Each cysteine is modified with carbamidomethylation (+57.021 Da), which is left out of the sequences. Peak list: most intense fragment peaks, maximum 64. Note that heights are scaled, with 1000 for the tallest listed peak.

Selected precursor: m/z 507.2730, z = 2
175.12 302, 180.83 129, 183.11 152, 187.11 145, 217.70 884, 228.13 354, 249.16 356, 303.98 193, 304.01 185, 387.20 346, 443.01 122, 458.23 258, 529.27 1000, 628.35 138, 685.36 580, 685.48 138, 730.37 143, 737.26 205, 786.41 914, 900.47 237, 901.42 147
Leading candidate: INTGVAAPDR (0.99)
Modifications: none
Molecular formula: C42H72N14O15
Calculated monoisotopic mass: 1012.5302 Da
Backbone bonds with an ion: 8 of 9
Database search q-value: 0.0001
Source protein: Si:dkey-238o13.4 (si:dkey-238o13.4, A5WVN8)
Taxon: Danio rerio
Neutral mass: 1012.531 Da
Order taken from the database: P8-D9
Labelled peaks:
  529.27 y5
  786.41 y8
  685.36 y7
  228.13 b2
  387.20 y3
  175.12 y1
  458.23 y4
  900.47 y9
  628.35 y6

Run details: The sample material stems from Danio rerio. Outer segments isolated from dissected retinae, sucrose gradient enrichment, iST kit digestion (trypsin), iRT spike-in; nanoLC C18 (M-Class) on Q Exactive HF-X, DDA top20 HCD, label-free quantification. Conditions of this sample: material: photoreceptor outer segments (retina); genotype: bbs1 knockout; time: adult, 5 months; extract: sucrose gradient enriched outer segments. Protein digestion was performed with trypsin. Fragmentation | HCD.